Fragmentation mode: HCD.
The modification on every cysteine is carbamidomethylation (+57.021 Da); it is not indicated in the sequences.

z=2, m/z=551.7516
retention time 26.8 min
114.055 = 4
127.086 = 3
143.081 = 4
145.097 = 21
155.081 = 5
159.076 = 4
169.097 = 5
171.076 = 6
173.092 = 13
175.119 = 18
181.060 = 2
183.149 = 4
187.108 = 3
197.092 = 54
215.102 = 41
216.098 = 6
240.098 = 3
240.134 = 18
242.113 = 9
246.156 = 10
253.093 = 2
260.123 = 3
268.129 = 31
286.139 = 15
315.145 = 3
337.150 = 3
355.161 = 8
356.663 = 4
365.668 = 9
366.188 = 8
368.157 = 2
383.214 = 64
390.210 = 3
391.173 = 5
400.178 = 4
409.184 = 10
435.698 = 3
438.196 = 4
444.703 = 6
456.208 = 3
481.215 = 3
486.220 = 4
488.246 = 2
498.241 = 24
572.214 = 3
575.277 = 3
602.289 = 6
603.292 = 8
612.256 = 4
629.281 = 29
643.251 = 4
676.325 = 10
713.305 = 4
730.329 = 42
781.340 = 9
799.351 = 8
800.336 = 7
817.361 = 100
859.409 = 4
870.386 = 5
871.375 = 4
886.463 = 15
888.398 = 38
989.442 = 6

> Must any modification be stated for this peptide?
Yes, record acetylation on the N-terminus.

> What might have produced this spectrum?
[Acetyl]-ATASTMDHAR (firm)

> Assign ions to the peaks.
817.361: y7, 383.214: y3, 197.092: b2-H2O, 730.329: y6, 215.102: b2, 888.398: y8, 268.129: b3-H2O, 629.281: y5, 498.241: y4, 145.097: internal TA-CO, 175.119: y1, 286.139: b3, 173.092: internal TA, 409.184: y7 2+, 246.156: y2, 365.668: y6 2+, 242.113: internal TAS-H2O, 799.351: y7-H2O, 355.161: b4-H2O, 366.188: y3-NH3, 800.336: y7-NH3, 989.442: y9, 444.703: y8 2+, 155.081: internal TA-H2O, 870.386: y8-H2O, 713.305: y6-NH3, 114.055: b1, 486.220: y9-H2O 2+, 356.663: y6-H2O 2+, 400.178: y7-H2O 2+, 159.076: internal AS, 612.256: y5-NH3, 871.375: y8-NH3, 260.123: internal TAS, 435.698: y8-H2O 2+, 315.145: y5 2+, 187.108: a2, 481.215: y4-NH3, 456.208: b5-H2O, 253.093: internal DH

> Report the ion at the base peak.
That peak, m/z 817.361, is y7: the last 7 residues (STMDHAR), charge 1+.

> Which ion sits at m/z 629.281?
m/z 629.281 represents y5, namely the last 5 residues (MDHAR), charge 1+.